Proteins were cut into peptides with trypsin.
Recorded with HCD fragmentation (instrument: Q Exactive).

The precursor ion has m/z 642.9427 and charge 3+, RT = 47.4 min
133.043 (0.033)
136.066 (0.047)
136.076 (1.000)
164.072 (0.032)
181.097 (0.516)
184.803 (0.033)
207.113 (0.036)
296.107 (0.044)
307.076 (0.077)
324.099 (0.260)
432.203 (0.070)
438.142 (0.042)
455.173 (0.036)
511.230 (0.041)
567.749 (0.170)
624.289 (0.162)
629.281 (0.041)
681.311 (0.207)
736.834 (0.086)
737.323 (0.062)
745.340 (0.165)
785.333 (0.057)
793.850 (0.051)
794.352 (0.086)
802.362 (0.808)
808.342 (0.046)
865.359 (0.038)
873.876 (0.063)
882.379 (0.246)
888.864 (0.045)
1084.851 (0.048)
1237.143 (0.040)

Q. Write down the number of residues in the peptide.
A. 15 residues.

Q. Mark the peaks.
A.
432.203 → y3 +PC[Carbamidomethyl]R
567.749 → y9^2+
624.289 → y10^2+ +L
681.311 → y11^2+ +N
745.340 → y12^2+ +Q
802.362 → y13^2+ +N
882.379 → y14^2+ +C[Carbamidomethyl]
324.099 → b2 +YC[Carbamidomethyl]
438.142 → b3 +N
736.834 → y12-17^2+
793.850 → y13-17^2+
296.107 → a2
133.043 → imm(C(cam))
136.076 → imm(Y)
794.352 → y13-17^2+ M+1

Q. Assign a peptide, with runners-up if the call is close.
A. YC[Carbamidomethyl]NQNLNSC[Carbamidomethyl]ANRPC[Carbamidomethyl]R (prob. 99%)

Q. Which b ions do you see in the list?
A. b2 and b3.

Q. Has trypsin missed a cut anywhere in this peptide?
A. None were missed.